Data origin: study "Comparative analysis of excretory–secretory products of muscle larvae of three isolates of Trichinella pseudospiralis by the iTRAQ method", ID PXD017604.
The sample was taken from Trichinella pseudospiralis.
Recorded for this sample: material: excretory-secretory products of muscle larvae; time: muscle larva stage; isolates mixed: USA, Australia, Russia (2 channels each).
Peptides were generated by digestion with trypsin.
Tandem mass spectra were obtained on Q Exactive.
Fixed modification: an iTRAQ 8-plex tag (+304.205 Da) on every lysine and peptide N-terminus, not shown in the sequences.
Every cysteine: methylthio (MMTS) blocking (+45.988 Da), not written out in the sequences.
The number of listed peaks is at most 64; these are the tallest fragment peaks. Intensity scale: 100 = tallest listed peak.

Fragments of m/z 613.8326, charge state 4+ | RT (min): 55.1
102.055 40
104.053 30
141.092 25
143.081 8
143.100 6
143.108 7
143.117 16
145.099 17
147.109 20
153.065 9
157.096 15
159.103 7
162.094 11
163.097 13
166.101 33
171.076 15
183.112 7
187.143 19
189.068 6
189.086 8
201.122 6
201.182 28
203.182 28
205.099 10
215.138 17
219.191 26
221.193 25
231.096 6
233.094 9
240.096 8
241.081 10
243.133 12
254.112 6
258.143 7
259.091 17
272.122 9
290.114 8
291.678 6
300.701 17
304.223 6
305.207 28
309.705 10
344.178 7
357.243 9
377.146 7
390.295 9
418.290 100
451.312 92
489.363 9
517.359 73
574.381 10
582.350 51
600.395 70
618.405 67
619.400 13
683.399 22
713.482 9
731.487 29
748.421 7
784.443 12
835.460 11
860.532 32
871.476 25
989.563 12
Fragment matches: 451.312 y1; 582.350 y2; 291.678 y2^2+; 683.399 y3; 784.443 y4; 871.476 y5; 418.290 b1; 517.359 b2; 618.405 b3; 731.487 b4; 860.532 b5; 989.563 b6; 600.395 b3-18; 713.482 b4-18; 390.295 a1; 489.363 a2; 171.076 internal TS-18; 183.112 internal VT-18; 187.143 internal TL-28; 189.086 internal TS; 201.122 internal VT; 205.099 internal TM-28; 215.138 internal TL; 231.096 internal ET; 233.094 internal TM; 241.081 internal EE-18; 243.133 internal LE; 258.143 internal GIS; 259.091 internal EE; 344.178 internal TLE; 102.055 Imm-E; 104.053 Imm-M; 305.207 whole tag
Best match: LVTLEETSSM(+15.99)GISTTMK
Certainty: low, 50%
Could also be: LVTLEESSTM(+15.99)GISTTMK [low, 40%]
Different peptides fit this precursor.